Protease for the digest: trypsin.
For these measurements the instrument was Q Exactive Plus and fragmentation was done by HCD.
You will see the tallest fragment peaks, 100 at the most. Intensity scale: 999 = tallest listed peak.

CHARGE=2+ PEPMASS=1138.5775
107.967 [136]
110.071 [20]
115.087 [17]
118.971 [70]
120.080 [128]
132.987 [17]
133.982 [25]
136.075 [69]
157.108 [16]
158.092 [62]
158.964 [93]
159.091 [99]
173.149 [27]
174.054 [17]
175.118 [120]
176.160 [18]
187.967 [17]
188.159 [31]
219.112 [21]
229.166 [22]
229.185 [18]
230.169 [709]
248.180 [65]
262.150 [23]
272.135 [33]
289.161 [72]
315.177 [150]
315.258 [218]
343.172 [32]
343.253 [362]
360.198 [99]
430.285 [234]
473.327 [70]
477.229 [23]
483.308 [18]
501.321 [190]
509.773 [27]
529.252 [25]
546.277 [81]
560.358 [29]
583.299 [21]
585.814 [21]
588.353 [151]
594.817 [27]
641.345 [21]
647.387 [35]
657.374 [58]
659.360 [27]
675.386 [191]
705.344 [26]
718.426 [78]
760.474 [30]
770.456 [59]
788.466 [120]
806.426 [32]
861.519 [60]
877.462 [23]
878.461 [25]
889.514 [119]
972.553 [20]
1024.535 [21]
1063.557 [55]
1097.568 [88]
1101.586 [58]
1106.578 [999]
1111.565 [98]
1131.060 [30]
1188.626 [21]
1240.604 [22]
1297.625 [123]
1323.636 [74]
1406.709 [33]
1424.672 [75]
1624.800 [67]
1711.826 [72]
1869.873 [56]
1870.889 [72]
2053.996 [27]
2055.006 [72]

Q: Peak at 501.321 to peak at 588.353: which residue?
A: Observed difference: 87.032. Matching residue: serine (S). Residue mass: 87.032.

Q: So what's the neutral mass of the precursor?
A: Evaluating 2 × (m/z − 1.00728) gives 2275.140 Da.

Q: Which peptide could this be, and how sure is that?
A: (+229.16)-LSASSLTM(+15.99)ESFAFLWAGGR (prob. 0.99)

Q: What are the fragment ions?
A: 1106.578 is prec-CH4SO++, 230.169 is tag ion, 343.253 is b1+, 430.285 is b2+, 315.258 is a1+, 675.386 is b5+, 501.321 is b3+, 588.353 is b4+, 120.080 is immonium F, 175.118 is y1+, 788.466 is b6+, 889.514 is b7+, 159.091 is immonium W, 360.198 is y4+, 1111.565 is y10+, 546.277 is y5+, 1323.636 is y12-CH4SO+, 1711.826 is y16-CH4SO+, 289.161 is y3+, 473.327 is a3+, 1624.800 is y15-CH4SO+, 158.092 is y1-NH3+, 861.519 is a7+, 770.456 is b6-H2O+, 657.374 is b5-H2O+, 647.387 is a5+, 272.135 is y3-NH3+, 343.172 is y4-NH3+, 806.426 is y7+, 760.474 is a6+, 560.358 is a4+, 659.360 is y6+, 529.252 is y5-NH3+, 878.461 is y8+ isotope, 877.462 is y8+, 1240.604 is y11+, 1188.626 is b10-CH4SO+, 1024.535 is y9+, 219.112 is FA internal, 972.553 is b8-CH4SO+, 483.308 is b3-H2O+, 157.108 is y1-H2O+

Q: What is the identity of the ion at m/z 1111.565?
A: m/z 1111.565 is labelled y10+, which refers to the last 10 residues (SFAFLWAGGR), charge 1+.